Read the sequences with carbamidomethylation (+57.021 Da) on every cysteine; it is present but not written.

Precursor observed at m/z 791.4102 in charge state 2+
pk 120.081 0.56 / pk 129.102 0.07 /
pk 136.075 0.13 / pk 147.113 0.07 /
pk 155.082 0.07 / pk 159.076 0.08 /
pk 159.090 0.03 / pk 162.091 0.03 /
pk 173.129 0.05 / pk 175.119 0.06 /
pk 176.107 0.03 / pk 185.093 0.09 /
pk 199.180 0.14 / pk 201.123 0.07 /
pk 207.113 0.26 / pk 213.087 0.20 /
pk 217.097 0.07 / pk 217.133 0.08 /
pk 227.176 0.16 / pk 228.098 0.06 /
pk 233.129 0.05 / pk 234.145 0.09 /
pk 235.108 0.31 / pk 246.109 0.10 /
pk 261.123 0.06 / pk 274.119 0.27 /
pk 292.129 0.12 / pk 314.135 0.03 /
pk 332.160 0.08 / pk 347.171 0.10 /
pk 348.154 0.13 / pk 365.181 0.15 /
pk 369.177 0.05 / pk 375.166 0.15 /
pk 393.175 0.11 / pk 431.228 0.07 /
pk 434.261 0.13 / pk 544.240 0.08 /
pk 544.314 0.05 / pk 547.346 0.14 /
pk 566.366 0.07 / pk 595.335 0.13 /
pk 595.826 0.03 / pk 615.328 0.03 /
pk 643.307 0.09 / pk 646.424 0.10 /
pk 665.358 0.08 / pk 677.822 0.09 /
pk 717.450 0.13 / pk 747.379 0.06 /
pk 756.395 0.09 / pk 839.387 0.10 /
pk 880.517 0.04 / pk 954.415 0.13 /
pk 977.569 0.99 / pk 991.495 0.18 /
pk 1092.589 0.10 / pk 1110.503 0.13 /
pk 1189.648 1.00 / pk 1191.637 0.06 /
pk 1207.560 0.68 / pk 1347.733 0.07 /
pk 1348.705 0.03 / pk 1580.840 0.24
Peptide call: FSGTPDPYAVLSLSK
Chance of being right: 99%
Alternatives: none
Molecular formula: C73H112N16O23
Precursor error: -1.8 ppm
Matched intensity: 70%
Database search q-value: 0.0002
From protein: Tricalbin (SMACR_02980, A0A8S8ZX74)
Protein positions: 449-463
Protein's organism: Sordaria macrospora
Neutral mass: 1580.806 Da
Annotation:
  120.081 imm. F
  129.102 y1-H2O
  136.075 imm. Y
  147.113 y1
  159.076 int(GT)
  173.129 int(LS-CO)
  185.093 int(PD-CO)
  201.123 int(LS)
  207.113 a2
  213.087 int(PD)
  217.097 b2-H2O
  228.098 int(SGT-H2O)
  233.129 int(PY-CO)
  234.145 y2
  235.108 b2
  246.109 int(SGT)
  261.123 int(PY)
  274.119 b3-H2O
  292.129 b3
  314.135 int(TPD)
  332.160 int(PYA)
  365.181 a4
  375.166 b4-H2O
  393.175 b4
  431.228 int(PYAV)
  434.261 y4
  544.240 int(PDPYA)
  544.314 int(PYAVL)
  547.346 y5
  595.335 y11^2
  643.307 int(PDPYAV)
  646.424 y6
  665.358 y13-H2O^2
  717.450 y7
  880.517 y8
  977.569 y9
  1092.589 y10
  1189.648 y11
  1347.733 y13

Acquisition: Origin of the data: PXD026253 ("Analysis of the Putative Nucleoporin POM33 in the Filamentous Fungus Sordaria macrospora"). The sample comes from Sordaria macrospora. Conditions of this sample: material: mycelium; medium: biomalt maize medium (BMM), liquid; time: 3 days growth; extract: anti-TagRFP-T pulldown, in-gel tryptic digest. The digest was prepared with trypsin. These spectra were measured on Q Exactive HF. Multiply charged fragments may be listed at their singly charged m/z, since the data were charge-deconvoluted.